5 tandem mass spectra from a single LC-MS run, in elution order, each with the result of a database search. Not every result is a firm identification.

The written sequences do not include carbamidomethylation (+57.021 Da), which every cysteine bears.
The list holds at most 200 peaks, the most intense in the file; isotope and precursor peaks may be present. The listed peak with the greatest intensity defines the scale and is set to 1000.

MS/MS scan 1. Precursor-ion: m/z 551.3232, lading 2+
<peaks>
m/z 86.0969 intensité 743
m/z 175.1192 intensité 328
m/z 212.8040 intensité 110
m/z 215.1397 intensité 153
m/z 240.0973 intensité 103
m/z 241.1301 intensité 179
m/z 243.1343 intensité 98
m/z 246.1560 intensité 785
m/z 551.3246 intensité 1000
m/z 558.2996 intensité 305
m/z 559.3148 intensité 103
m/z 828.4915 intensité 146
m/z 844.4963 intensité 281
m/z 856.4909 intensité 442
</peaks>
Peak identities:
175.1192 → y1 +R
246.1560 → y2 +A
559.3148 → y5 +LAE
844.4963 → y8 +ATI
856.4909 → b8
241.1301 → b2-NH3
828.4915 → a8
551.3246 → precursor++
215.1397 → int TI
86.0969 → imm L/I
Candidate peptides:
- TRATILAEAR [very likely]
Formula: C46H84N16O15
Matched intensity: 87%

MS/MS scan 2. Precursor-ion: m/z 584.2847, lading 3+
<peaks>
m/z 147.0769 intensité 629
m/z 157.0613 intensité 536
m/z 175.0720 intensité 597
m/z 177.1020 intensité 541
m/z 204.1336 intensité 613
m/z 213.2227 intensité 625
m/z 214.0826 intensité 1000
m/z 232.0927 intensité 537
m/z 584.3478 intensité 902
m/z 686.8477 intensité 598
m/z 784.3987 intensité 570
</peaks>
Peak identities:
204.1336 → y2 +GK
686.8477 → y14++
175.0720 → b2 +SS
232.0927 → b3 +G
157.0613 → b2-H2O
214.0826 → b3-H2O
147.0769 → a2
Candidate peptides:
- SSGFSASRVPADENAAGK [toss-up]

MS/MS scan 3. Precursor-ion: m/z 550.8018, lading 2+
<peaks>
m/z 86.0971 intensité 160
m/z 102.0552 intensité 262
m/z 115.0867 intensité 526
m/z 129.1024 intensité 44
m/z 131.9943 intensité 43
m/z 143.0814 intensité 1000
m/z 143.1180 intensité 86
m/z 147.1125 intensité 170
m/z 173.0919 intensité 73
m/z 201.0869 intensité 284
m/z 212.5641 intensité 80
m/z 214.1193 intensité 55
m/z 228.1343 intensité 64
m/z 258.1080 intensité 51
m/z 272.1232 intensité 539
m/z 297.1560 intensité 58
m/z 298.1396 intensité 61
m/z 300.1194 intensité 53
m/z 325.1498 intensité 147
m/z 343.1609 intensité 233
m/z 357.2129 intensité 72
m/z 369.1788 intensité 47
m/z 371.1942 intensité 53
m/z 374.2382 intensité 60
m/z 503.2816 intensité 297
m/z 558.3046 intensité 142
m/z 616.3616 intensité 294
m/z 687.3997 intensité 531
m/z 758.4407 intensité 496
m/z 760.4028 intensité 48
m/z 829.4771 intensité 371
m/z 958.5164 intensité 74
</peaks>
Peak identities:
147.1125 → y1 +K
374.2382 → y3 +QV
503.2816 → y4 +E
616.3616 → y5 +I
687.3997 → y6 +A
758.4407 → y7 +A
829.4771 → y8 +A
958.5164 → y9 +E
143.0814 → b2 +AA
272.1232 → b3 +E
343.1609 → b4 +A
129.1024 → y1-H2O
357.2129 → y3-NH3
325.1498 → b4-H2O
115.0867 → a2
173.0919 → int AE-CO
201.0869 → int AE
214.1193 → int AAA
228.1343 → int QV
258.1080 → int EQ
371.1942 → int IEQ
86.0971 → imm L/I
102.0552 → imm E
Candidate peptides:
- AAEAAAIEQVK [near certain]
Formula: C47H81N13O17
Matched intensity: 90%

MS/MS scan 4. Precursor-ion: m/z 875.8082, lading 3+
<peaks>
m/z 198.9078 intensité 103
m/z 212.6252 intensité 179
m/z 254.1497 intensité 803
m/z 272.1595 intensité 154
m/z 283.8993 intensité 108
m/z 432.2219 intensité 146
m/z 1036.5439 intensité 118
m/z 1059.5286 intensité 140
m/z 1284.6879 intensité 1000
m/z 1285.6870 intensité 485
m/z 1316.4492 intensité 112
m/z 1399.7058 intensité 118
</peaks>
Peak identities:
432.2219 → y4
1059.5286 → y11
1284.6879 → y13 +PK
1399.7058 → y14 +D
272.1595 → b3 +GTL
254.1497 → b3-H2O
1285.6870 → y13 13C
Candidate peptides:
- GTLVLASGIETLADPKGGSVIVDAADR [toss-up]

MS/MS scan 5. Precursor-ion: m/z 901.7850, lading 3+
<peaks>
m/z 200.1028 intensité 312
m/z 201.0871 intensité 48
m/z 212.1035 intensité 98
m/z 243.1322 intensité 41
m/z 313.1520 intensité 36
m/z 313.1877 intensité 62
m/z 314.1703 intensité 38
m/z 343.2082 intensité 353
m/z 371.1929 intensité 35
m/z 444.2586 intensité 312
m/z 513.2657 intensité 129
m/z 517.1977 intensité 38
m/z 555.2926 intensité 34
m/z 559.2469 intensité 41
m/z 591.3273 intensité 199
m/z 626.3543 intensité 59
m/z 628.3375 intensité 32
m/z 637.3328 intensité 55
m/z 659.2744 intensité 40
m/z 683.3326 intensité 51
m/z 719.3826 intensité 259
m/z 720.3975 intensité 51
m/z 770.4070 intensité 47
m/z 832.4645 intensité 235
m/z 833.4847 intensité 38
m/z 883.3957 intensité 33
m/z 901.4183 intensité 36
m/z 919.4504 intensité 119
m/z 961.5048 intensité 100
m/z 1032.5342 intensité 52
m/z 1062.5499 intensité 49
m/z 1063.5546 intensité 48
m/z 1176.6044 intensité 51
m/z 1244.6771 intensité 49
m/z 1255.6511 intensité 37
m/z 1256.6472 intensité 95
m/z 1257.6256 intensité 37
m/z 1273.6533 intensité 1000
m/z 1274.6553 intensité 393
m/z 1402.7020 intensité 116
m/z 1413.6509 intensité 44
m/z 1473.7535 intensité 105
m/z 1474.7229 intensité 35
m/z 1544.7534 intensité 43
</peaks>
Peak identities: -
Candidate peptides: unknown

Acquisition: Sample origin: Microbacterium sp. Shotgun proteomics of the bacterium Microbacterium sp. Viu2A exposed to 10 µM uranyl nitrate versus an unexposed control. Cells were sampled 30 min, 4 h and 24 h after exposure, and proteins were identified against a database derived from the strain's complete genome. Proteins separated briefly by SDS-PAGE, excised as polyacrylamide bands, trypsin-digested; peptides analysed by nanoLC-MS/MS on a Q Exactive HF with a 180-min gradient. Experimental condition: strain: Viu2A. The proteins had been digested by trypsin. The measurements were made on Q Exactive HF.